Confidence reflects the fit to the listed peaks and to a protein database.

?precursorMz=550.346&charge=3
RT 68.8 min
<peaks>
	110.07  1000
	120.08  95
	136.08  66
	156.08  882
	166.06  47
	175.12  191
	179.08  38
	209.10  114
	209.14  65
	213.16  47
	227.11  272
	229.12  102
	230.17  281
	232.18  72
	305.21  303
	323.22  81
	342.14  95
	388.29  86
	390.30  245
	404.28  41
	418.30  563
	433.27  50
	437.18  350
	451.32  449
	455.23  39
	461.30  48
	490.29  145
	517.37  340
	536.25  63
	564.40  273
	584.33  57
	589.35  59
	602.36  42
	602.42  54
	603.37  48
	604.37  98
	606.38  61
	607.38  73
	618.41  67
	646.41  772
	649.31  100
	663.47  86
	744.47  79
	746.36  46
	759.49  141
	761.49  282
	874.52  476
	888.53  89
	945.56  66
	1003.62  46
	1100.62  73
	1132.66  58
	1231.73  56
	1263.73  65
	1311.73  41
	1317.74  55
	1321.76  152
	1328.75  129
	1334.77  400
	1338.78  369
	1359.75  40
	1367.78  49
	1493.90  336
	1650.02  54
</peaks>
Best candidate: [+304.2071]-LVEIEPGK[+304.2071]R
Certainty: very high, 99%
Not ruled out: none
Formula: C62[13C]14H131N15[15N]4O20 | Intensity explained: 29% | Cleavages seen: 6 of 8 | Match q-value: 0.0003 | Protein: Ras-related protein Rab-39B (Rab39b, Q8BHC1) | Precursor neutral mass: 1648.016 Da
Marked peaks: 175.12: y1, 761.49: y4, 1003.62: y6, 1132.66: y7, 1231.73: y8, 418.30: b1, 517.37: b2, 646.41: b3, 759.49: b4, 888.53: b5, 744.47: y4-NH3, 390.30: a1, 618.41: a3, 305.21: intact tag

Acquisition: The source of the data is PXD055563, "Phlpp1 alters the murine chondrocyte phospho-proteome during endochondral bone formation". The sample was obtained from Mus musculus. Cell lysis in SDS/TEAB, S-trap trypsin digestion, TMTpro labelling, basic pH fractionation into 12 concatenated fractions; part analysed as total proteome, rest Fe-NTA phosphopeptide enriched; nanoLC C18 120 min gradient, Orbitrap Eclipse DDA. Sample details: material: chondrocytes; extract: total protein (unenriched); fraction: 10. Digestion: trypsin.